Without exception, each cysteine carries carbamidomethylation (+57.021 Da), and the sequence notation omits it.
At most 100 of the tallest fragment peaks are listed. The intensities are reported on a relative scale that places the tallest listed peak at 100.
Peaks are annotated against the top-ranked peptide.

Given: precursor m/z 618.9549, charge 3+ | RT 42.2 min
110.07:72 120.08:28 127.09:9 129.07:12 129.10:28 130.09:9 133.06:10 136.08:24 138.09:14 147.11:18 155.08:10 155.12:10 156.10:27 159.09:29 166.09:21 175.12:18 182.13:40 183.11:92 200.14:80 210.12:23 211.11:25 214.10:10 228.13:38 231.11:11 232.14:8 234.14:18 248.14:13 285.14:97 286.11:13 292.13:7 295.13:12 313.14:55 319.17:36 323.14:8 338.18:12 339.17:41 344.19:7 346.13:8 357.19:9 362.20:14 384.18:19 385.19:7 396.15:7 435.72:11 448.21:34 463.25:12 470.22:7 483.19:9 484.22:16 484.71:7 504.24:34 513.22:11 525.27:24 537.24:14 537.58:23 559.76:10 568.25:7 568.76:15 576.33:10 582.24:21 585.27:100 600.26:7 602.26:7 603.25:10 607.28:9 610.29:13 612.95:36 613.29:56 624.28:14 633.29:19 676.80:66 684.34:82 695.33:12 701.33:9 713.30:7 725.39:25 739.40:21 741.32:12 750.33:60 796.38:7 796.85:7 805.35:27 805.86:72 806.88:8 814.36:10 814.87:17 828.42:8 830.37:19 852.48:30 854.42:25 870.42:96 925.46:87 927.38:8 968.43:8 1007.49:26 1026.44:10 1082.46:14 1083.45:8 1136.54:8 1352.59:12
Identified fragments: [(175.12, "y1"), (232.14, "y2"), (319.17, "y3"), (448.21, "y4"), (585.27, "y5"), (684.34, "y6"), (870.42, "y7"), (435.72, "y7^2"), (1007.49, "y8"), (504.24, "y8^2"), (568.76, "y9^2"), (633.29, "y10^2"), (1352.59, "y11"), (676.80, "y11^2"), (750.33, "y12^2"), (814.36, "y13^2"), (228.13, "b2"), (568.25, "y5-NH3"), (559.76, "y9-H2O^2"), (624.28, "y10-H2O^2"), (805.35, "y13-H2O^2"), (805.86, "y13-NH3^2"), (210.12, "b2-H2O"), (211.11, "b2-NH3"), (338.18, "b3-H2O"), (339.17, "b3-NH3"), (701.33, "b6-H2O"), (830.37, "b7-H2O"), (484.22, "b8-H2O^2"), (484.71, "b8-NH3^2"), (695.33, "b11-H2O^2"), (200.14, "a2"), (612.95, "p-H2O^3"), (613.29, "p-NH3^3"), (396.15, "int. EEH"), (110.07, "Imm-H"), (120.08, "Imm-F"), (159.09, "Imm-W"), (814.87, "y13^2 M+1")]
Best hit: QVQFSEEHWVHESGR, near certain, 99%
PTMs: none; Formula: C81H115N25O26; Monoisotopic mass: 1853.8445 Da; Error: -0.9 ppm; Share of listed intensity explained: 54%; Cleavages seen: 13 of 14; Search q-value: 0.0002; From protein: Basement membrane-specific heparan sulfate proteoglycan core protein (HSPG2, P98160); Observed mass: 1853.843 Da; Order taken from the database: Q1-V2

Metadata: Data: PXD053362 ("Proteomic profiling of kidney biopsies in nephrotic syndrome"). Taxon: Homo sapiens. Sample details: material: laser-microdissected kidney biopsy tissue (FFPE); clinical group: idiopathic nephrotic syndrome. Protein digestion was performed with trypsin. Recorded with HCD fragmentation (instrument: Orbitrap Exploris 480).